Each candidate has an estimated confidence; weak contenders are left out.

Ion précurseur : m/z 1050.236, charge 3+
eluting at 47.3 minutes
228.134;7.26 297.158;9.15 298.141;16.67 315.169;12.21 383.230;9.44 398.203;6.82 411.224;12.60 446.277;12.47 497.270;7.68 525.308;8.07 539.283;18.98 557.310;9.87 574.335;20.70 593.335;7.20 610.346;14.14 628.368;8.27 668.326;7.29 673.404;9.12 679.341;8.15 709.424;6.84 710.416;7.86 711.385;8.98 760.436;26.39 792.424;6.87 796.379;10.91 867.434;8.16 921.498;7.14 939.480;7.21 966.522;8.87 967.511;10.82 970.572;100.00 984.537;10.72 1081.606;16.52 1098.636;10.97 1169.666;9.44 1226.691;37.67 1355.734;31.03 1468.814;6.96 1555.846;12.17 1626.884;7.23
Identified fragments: 228.134 b2, 297.158 b3-H2O, 298.141 b3-NH3, 315.169 b3, 411.224 b4-NH3, 446.277 y3, 525.308 internal PISVQ, 539.283 internal PAELQ, 557.310 y4-NH3, 574.335 y4, 628.368 b6, 673.404 y5, 709.424 b7-H2O, 710.416 b7-NH3, 711.385 internal PISVQW, 760.436 y6, 966.522 b10-H2O, 967.511 b10-NH3, 970.572 y8, 984.537 b10, 1098.636 y9, 1169.666 y10, 1226.691 y11, 1355.734 y12, 1468.814 y13, 1555.846 y14, 1626.884 y15
Rank 1: LNSLTVVAGEPAELQASIEGAQPISVQWLK (confidence 0.99)
Modified residues: none
Calculated monoisotopic mass: 3147.6816 Da
Intensity explained: 79%
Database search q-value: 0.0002
Precursor neutral mass: 3147.686 Da

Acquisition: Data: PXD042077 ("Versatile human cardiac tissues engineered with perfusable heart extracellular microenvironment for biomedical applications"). The biological material was derived from Sus scrofa domesticus. Sample conditions: material: decellularized heart extracellular matrix hydrogel. The proteins were cleaved with trypsin. Peptides were fragmented with HCD and the spectra were recorded on Q Exactive HF.